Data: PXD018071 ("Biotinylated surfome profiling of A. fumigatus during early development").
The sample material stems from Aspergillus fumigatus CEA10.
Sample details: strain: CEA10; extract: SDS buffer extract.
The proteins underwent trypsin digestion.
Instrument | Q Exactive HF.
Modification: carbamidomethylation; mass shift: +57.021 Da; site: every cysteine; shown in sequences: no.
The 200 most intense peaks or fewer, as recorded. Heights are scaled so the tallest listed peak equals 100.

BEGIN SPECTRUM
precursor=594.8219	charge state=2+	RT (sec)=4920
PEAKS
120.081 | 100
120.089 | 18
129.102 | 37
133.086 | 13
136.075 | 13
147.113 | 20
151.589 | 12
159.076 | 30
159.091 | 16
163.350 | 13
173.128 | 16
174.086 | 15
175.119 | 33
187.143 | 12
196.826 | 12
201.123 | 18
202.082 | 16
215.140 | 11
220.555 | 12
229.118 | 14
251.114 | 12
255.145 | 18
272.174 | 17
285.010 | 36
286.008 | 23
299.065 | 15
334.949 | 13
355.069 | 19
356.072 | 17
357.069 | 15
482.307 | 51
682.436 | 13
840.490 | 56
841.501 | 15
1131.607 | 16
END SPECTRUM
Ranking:
- NSFGTSLPIPR	0.99
PTMs: none
Molecular formula: C53H85N15O16
Theoretical neutral mass: 1187.6299 Da
Mass error: -0.5 ppm
Matched intensity: 50%
Cleavages seen: 5 of 10
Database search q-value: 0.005
Protein match: Phosphatidyl synthase (KXV57_006656, A0A229WF72)
Position in protein: 75-85
Peak labels:
mz,ion
120.081,immonium F
159.076,GT internal
173.128,SL-CO internal
174.086,a2
175.119,y1
201.123,SL internal
202.082,b2
255.145,y2-NH3
272.174,y2
482.307,y4
840.490,y8
841.501,y8 13C